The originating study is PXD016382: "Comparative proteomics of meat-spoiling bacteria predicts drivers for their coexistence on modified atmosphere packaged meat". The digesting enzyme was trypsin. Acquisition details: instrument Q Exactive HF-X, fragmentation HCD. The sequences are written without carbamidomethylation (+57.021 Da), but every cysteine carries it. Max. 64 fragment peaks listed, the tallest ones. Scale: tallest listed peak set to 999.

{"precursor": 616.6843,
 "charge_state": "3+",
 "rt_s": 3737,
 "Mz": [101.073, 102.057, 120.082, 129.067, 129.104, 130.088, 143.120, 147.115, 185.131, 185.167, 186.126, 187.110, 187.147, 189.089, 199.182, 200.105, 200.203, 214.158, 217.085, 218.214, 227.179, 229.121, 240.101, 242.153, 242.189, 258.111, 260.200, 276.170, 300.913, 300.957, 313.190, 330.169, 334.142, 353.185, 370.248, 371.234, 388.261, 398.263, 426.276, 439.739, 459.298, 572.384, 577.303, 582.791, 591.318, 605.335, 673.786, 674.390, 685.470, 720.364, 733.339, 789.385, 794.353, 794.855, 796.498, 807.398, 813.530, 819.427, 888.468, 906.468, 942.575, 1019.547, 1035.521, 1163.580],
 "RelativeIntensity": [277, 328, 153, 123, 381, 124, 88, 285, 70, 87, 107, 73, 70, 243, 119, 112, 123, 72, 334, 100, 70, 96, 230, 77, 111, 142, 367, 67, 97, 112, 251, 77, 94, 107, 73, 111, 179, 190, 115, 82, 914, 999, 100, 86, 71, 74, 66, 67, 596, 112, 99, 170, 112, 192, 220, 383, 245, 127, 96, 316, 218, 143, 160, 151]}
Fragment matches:
m/z 101.073: immonium Q
m/z 102.057: immonium E
m/z 120.082: immonium F
m/z 129.104: y1-H2O
m/z 130.088: y1-NH3
m/z 147.115: y1
m/z 185.131: internal IA
m/z 187.110: internal SV
m/z 189.089: a2
m/z 199.182: internal LI-CO
m/z 200.105: internal AQ
m/z 214.158: internal QL-CO
m/z 217.085: b2
m/z 227.179: internal LI
m/z 229.121: internal VE
m/z 240.101: internal EQ-H2O
m/z 242.153: internal QL
m/z 242.189: y2-H2O
m/z 258.111: internal EQ
m/z 260.200: y2
m/z 313.190: internal IAQ
m/z 330.169: b3
m/z 370.248: y3-H2O
m/z 371.234: y3-NH3
m/z 388.261: y3
m/z 426.276: internal QLIA
m/z 459.298: y4
m/z 572.384: y5
m/z 605.335: b5
m/z 685.470: y6
m/z 720.364: b6
m/z 789.385: b7-H2O
m/z 796.498: y7-NH3
m/z 807.398: b7
m/z 813.530: y7
m/z 906.468: b8
m/z 942.575: y8
m/z 1035.521: b9
m/z 1163.580: b10
Proposed sequence: SELKFDSVEQLIAQLK
Estimated probability: 0.99
Calculated monoisotopic mass: 1847.0040 Da | Bonds covered: 13 of 15 | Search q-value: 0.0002 | Taxon: Carnobacterium maltaromaticum | Measured neutral mass: 1847.031 Da